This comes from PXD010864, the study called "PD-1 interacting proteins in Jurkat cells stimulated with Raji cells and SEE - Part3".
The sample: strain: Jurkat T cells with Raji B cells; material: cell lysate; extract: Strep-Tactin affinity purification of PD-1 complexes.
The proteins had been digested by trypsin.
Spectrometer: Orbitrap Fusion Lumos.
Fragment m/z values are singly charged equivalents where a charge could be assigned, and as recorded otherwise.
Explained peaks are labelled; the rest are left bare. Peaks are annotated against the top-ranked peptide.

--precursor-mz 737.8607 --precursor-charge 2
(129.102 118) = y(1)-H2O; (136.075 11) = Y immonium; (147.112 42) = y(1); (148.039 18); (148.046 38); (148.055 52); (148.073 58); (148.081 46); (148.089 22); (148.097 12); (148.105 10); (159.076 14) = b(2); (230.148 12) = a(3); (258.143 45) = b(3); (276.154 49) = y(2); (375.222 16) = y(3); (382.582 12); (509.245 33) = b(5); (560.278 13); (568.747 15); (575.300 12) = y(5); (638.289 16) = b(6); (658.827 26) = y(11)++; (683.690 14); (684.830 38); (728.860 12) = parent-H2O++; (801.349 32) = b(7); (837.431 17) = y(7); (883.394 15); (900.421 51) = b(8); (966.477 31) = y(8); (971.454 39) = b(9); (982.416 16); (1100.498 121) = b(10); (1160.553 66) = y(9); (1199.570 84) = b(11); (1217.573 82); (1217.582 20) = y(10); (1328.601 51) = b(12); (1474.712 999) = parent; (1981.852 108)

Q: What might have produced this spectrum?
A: SAVGH[+57.0215]EYVAEVEK, 90%